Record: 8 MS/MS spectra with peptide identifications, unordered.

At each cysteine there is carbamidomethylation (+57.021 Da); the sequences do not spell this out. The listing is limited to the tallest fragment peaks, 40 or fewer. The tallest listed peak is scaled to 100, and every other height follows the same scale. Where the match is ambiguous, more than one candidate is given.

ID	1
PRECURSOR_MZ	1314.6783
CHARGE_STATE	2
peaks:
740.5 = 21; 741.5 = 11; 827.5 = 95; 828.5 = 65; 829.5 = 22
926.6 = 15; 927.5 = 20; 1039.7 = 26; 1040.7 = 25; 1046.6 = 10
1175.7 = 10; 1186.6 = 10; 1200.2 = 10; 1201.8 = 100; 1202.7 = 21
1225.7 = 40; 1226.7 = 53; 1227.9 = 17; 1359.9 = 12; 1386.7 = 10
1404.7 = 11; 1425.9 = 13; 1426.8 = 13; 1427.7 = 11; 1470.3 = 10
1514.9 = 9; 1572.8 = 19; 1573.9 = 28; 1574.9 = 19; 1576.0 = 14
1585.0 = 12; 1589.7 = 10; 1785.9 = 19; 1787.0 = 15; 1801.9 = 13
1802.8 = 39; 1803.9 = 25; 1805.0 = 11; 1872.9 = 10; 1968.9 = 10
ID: NLPQDCDNVFSIWLVSPLLELR (prob. 0.90)
Modified residues: only the fixed ones | Monoisotopic mass: 2627.3418 Da | Order not shown by the fragments: N1-D7, N8-F10, S11-I12, P17-R22
Labelled peaks:
827.5	y7+
828.5	y7+ isotope
1225.7	y10+
1039.7	y9+
740.5	y6+
1785.9	y15+
1572.8	b13-NH3+ or y13+
926.6	y8+
1787.0	y15+ isotope
1801.9	b15+
1426.8	y12+ isotope
1425.9	y12+
741.5	y6+ isotope
1968.9	b17-NH3+
1589.7	b13+
1186.6	b10-NH3+
1386.7	b12-NH3+

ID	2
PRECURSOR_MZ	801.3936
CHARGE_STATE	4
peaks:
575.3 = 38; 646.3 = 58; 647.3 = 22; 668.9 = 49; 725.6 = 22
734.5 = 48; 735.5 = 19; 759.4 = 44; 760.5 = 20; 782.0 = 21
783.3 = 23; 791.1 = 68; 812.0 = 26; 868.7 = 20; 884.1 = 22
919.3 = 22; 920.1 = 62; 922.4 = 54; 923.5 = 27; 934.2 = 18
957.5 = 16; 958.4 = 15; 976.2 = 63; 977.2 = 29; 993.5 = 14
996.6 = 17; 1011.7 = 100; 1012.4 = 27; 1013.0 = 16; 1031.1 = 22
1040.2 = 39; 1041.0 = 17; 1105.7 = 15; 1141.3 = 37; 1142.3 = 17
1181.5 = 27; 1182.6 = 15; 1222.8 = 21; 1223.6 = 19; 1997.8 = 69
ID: VLTEAGTKEDEYMIGEAIAGMAYLAELDAK (prob. 0.90)
Modified residues: none | Monoisotopic mass: 3201.5461 Da | Order not shown by the fragments: V1-Y12, E26-K30
Labelled peaks:
1011.7	b19++
791.1	b14++
976.2	b18++
646.3	y6+
922.4	y8+
668.9	b12++
734.5	b13++
759.4	y7+
1040.2	b20++
575.3	y5+
1141.3	b22++
923.5	y8+ isotope
1181.5	y11+
812.0	y16++
783.3	y15++
1031.1	b20-H2O++
919.3	b17++
647.3	y6+ isotope
884.1	b16++
1222.8	b23++
782.0	b14-H2O++
760.5	y7+ isotope
868.7	y17++
934.2	y18++
1105.7	b21++
1182.6	y11+ isotope
993.5	y9+

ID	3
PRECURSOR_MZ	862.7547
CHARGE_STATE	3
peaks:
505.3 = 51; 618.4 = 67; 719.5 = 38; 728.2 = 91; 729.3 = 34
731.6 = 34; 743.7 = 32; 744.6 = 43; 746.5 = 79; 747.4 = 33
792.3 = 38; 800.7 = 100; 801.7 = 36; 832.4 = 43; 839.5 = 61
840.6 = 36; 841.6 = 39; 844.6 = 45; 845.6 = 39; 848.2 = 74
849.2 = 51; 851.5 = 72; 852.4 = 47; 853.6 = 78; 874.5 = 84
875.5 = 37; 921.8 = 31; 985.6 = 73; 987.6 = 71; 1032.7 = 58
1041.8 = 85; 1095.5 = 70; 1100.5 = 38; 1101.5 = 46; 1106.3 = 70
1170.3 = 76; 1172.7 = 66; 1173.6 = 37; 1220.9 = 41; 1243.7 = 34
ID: IKDQEEELDDQAGQIQQLEQTK (prob. 0.99)
Modified residues: none | Monoisotopic mass: 2585.2457 Da | Order not shown by the fragments: I1-D9, D10-Q11, G13-Q14
Labelled peaks:
1041.8	b18++
874.5	y7+
746.5	y6+
1170.3	b20++
987.6	y8+
1106.3	b19++
618.4	y5+
1172.7	y10+
505.3	y4+
1220.9	b21++
1100.5	b9+
1173.6	y10+ isotope
875.5	y7+ isotope
1243.7	y11+
747.4	y6+ isotope

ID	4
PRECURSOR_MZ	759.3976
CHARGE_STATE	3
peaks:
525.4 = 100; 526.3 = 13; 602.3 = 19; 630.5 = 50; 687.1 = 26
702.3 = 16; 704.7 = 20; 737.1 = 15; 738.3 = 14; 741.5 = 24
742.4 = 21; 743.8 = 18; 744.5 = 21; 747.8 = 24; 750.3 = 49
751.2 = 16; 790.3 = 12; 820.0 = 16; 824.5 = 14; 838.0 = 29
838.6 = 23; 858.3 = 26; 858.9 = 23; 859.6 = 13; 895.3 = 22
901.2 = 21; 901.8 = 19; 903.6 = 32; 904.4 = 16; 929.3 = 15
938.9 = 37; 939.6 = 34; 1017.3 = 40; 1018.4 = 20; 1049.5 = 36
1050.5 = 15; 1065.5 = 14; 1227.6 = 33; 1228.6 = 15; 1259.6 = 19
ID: AASQLMGMNLPLPQSVLQSYK (prob. 0.90)
Modified residues: none | Monoisotopic mass: 2275.1705 Da | Order not shown by the fragments: A1-L5, G7-M8, P11-L12, P13-Q14, Q18-Y20
Labelled peaks:
525.4	y4+
630.5	y11++
1017.3	b10+
1049.5	y9+
1227.6	b12+
903.6	y16++
838.0	y15++
687.1	y12++
1018.4	b10+ isotope
602.3	b6+
1259.6	y11+
743.8	y13++
820.0	b16++
737.1	y6+
1050.5	y9+ isotope
1228.6	b12+ isotope
824.5	y7+
1065.5	b20++
526.3	y4+ isotope
790.3	b8+

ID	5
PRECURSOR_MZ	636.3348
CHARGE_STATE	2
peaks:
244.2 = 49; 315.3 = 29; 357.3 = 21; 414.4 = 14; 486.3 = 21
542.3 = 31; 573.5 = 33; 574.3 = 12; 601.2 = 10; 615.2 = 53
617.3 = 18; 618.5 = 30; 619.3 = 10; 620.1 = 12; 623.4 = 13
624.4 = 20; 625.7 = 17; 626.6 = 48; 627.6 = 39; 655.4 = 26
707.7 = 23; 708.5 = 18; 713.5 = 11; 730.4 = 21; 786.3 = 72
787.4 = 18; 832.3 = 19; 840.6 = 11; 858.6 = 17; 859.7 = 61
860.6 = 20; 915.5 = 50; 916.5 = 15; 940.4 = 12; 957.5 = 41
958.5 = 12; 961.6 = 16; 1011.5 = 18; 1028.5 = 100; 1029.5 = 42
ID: NELEMLQVAPK (prob. 0.99)
Modified residues: none | Monoisotopic mass: 1270.6591 Da | Order not shown by the fragments: N1-L3, P10-K11
Labelled peaks:
1028.5	y9+ or b9+
786.3	y7+
915.5	y8+
244.2	y2+
957.5	b8+
542.3	y5+
315.3	y3+
655.4	y6+
357.3	b3+
730.4	b6+
486.3	b4+
617.3	b5+
787.4	y7+ isotope
1011.5	b9-NH3+
916.5	y8+ isotope
414.4	y4+
958.5	b8+ isotope
940.4	b8-NH3+

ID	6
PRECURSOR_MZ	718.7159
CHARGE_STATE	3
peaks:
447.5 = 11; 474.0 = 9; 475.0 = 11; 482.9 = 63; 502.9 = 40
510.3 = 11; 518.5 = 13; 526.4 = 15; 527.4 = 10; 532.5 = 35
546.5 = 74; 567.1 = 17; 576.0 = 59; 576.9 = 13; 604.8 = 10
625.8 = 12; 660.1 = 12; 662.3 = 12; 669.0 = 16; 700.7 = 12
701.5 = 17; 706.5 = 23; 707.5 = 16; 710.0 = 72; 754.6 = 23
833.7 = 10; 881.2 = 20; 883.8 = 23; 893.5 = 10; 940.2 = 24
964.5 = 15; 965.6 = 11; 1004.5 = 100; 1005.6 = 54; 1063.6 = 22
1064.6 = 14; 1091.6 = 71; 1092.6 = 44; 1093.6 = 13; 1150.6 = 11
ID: LGHVVMGAQAVSPYQQVIEK (prob. 0.90)
Modified residues: none | Monoisotopic mass: 2153.1303 Da | Order not shown by the fragments: L1-G2, H3-Q9, P13-V17, E19-K20
Labelled peaks:
1004.5	y8+
546.5	y9++
1091.6	y9+
482.9	b10++
576.0	b12++
1005.6	y8+ isotope
1092.6	y9+ isotope
502.9	y8++
532.5	b11++
940.2	b18++
883.8	b17++
1063.6	b11+
964.5	b10+
1064.6	b11+ isotope
662.3	y18+++
1150.6	b12+
447.5	b9++
965.6	b10+ isotope
893.5	b9+
474.0	b10-H2O++

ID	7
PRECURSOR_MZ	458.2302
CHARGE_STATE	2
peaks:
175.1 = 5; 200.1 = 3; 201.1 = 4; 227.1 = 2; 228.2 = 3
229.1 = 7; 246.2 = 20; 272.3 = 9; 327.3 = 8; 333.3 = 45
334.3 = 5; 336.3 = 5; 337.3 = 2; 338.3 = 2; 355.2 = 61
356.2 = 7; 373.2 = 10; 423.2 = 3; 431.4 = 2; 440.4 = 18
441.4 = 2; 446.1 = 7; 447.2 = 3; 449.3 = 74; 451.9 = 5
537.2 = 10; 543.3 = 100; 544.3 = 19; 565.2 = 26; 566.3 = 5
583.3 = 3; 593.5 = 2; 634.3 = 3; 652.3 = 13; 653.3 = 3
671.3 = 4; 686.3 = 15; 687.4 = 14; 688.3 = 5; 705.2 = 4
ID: EDQPLSAR (prob. 0.99)
Modified residues: none | Monoisotopic mass: 914.4458 Da | Order not shown by the fragments: E1-D2, P4-L5
Labelled peaks:
543.3	y5+
449.3	precursor-H2O++
355.2	b3-H2O+
333.3	y3+
565.2	b5-H2O+
246.2	y2+
544.3	y5+ isotope
652.3	b6-H2O+
373.2	b3+
272.3	y5++
327.3	y6-H2O++
229.1	y2-NH3+
336.3	y6++
175.1	y1+
671.3	y6+
228.2	y2-H2O+
583.3	b5+
227.1	b2-H2O+

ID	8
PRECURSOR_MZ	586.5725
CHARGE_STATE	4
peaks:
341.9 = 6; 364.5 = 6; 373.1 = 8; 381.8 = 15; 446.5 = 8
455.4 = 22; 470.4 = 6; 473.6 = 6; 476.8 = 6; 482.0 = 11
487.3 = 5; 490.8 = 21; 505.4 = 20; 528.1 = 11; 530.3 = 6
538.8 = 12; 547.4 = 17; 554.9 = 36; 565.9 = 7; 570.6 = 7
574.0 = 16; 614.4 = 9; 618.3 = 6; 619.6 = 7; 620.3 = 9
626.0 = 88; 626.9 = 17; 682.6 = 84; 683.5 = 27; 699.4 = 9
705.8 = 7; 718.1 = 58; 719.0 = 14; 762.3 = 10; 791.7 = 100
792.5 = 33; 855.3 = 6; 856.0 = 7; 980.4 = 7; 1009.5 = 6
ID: TKEQFQFALAAVAEEVHAILK (prob. 0.99)
Modified residues: none | Monoisotopic mass: 2342.2634 Da | Order not shown by the fragments: T1-Q4, F5-Q6, A13-K21
Labelled peaks:
791.7	y15++
626.0	y12++
682.6	y13++
718.1	y14++
554.9	y10++
455.4	b7++ or y13+++
490.8	b8++
505.4	y9++
547.4	b9++
574.0	b10-H2O++
381.8	b6++
528.1	y15+++
762.3	b6+
980.4	b8+
618.3	b11++
1009.5	y9+
487.3	b4+

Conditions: Organism: Magallana gigas. Proteins were cut into peptides with trypsin. Fragment masses are of low resolution, good to about 0.5 m/z.